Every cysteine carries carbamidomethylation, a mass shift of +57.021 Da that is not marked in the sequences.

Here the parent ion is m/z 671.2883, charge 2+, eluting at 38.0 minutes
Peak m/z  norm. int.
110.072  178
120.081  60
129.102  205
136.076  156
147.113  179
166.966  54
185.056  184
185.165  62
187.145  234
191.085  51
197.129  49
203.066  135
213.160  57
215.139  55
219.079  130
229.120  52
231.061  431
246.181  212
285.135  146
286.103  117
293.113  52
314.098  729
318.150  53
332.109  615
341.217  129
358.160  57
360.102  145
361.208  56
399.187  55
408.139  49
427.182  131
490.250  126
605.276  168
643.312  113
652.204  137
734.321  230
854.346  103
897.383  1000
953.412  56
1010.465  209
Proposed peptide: DDTIYEDEDVK
Match probability: 0.99
Mods: none
Monoisotopic mass: 1340.5620 Da
Explained intensity: 74%
Backbone bonds with an ion: 9 of 10
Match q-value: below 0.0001
Protein: Cytochrome b-c1 complex subunit 7 (UQCRB, P14927)
Residues: 35-45
Organism: Homo sapiens
Measured neutral mass: 1340.562 Da
Matched peaks: 129.102 = y1-H2O; 136.076 = Imm-Y; 147.113 = y1; 187.145 = internal TI-CO; 197.129 = internal TI-H2O; 203.066 = a2; 215.139 = internal TI; 231.061 = b2; 246.181 = y2; 293.113 = internal YE; 314.098 = b3-H2O; 332.109 = b3; 360.102 = internal DED; 361.208 = y3; 408.139 = internal YED; 427.182 = b4-H2O; 490.250 = y4; 605.276 = y5; 734.321 = y6; 897.383 = y7; 1010.465 = y8

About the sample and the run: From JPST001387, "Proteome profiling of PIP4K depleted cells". The sample derives from Homo sapiens. Conditions of this sample: strain: U2OS; material: cells. The digest was prepared with trypsin. The mass spectrometer was Q Exactive.